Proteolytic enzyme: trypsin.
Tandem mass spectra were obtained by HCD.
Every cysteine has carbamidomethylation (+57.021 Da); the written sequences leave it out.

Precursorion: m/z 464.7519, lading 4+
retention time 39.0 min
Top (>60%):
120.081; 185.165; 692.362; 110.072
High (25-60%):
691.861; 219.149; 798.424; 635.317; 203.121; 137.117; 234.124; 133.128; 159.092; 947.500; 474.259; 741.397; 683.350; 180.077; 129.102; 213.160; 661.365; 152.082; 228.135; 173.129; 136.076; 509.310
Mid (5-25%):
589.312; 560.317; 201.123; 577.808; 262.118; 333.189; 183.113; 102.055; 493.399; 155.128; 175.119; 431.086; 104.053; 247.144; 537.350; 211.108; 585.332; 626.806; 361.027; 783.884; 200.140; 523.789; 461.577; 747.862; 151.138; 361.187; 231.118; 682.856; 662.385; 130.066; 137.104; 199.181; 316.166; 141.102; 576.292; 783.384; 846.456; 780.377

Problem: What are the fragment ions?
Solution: {"175.12": "y1", "333.19": "y3", "560.32": "y6", "661.37": "y7", "798.42": "y8", "577.81": "y11 2+", "635.32": "y12 2+", "691.86": "y13 2+", "461.58": "y13 3+", "741.40": "y14 2+", "228.14": "b2", "316.17": "y3-NH3", "626.81": "y12-NH3 2+", "682.86": "y13-H2O 2+", "683.35": "y13-NH3 2+", "211.11": "b2-NH3", "589.31": "b10-H2O 2+", "200.14": "a2", "361.19": "NFV internal", "110.07": "H immonium", "120.08": "F immonium", "692.36": "y13 2+ isotope"}

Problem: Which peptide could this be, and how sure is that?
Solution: INFVIDNNKHTGAVSAR - 0.99

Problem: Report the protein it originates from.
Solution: Cold shock domain-containing protein E1 (CSDE1, O75534), residues 158 to 174.

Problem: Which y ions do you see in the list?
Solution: y1, y3, y6, y7, y8, y11, y12, y13 and y14.

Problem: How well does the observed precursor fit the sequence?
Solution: Referenced to the computed m/z of 464.7498, the error is +4.5 ppm.